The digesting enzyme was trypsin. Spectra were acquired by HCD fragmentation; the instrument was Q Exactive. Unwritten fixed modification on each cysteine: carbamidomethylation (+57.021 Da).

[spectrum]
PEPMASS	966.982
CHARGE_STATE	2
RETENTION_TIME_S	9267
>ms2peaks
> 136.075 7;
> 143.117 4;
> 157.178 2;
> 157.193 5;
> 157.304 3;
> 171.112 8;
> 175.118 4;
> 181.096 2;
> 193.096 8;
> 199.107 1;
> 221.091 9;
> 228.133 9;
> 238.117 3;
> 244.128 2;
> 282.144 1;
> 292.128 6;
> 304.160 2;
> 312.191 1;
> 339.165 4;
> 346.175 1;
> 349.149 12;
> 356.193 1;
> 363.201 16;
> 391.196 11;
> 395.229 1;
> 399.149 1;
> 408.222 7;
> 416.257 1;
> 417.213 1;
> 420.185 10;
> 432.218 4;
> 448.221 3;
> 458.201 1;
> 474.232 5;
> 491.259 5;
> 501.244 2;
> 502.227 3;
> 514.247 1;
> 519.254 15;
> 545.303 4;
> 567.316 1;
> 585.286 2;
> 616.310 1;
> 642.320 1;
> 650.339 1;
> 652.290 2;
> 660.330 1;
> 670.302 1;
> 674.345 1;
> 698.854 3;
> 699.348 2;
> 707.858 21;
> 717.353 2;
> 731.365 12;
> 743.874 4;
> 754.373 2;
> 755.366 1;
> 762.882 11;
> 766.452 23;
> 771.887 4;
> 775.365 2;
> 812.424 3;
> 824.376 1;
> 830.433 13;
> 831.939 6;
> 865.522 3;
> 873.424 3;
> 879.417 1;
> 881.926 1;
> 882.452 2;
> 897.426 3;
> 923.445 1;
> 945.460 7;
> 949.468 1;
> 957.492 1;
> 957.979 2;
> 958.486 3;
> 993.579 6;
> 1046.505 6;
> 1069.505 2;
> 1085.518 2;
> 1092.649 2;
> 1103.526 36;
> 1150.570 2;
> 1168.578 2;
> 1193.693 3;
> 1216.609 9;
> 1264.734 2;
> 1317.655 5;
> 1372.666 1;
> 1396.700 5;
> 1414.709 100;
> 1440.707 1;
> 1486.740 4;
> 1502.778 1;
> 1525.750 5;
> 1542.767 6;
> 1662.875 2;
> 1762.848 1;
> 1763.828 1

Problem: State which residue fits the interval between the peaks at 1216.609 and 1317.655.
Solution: The peaks are 101.046 apart, matching threonine (T) with residue mass 101.048.

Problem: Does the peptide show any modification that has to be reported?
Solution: Modifications to report: none.

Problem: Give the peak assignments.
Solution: 175.118 y1+ +R, 304.160 y2+ +E, 432.218 y3+ +Q, 545.303 y4+ +L, 674.345 y5+ +E, 731.365 y6+ +G, 945.460 y8+ +DV, 1046.505 y9+ +T, 1216.609 y11+ +LG, 1317.655 y12+ +T, 1414.709 y13+ +P, 707.858 y13++, 1542.767 y14+ +Q, 771.887 y14++, 1762.848 y16+ +GY, 881.926 y16++, 171.112 b2+ +AV, 228.133 b3+ +G, 391.196 b4+ +Y, 519.254 b5+ +Q, 616.310 b6+ +P, 717.353 b7+ +T, 830.433 b8+ +L, 1103.526 b11+ +GTD, 1396.700 y13-H2O+, 698.854 y13-H2O++, 1525.750 y14-NH3+, 762.882 y14-H2O++, 873.424 y16-NH3++, 501.244 b5-H2O+, 502.227 b5-NH3+, 699.348 b7-H2O+, 812.424 b8-H2O+, 1085.518 b11-H2O+, 143.117 a2+, 363.201 a4+, 491.259 a5+, 957.979 precursor-H2O++, 181.096 PT-H2O internal, 193.096 GY-CO internal, 199.107 PT internal, 221.091 GY internal, 292.128 YQ internal, 312.191 PTL internal, 349.149 GYQ internal, 585.286 PTLGTD internal, 136.075 Y immonium, 958.486 precursor-H2O++ 13C

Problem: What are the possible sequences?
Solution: {"AVGYQPTLGTDVGELQER": 0.99}

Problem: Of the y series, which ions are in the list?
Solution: y1, y2, y3, y4, y5, y6, y8, y9, y11, y12, y13, y14 and y16.

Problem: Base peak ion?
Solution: m/z 1414.709 corresponds to y13+, i.e. the last 13 residues (PTLGTDVGELQER), charge 1+.

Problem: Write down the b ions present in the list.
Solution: b2, b3, b4, b5, b6, b7, b8 and b11.

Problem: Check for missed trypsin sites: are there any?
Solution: None present.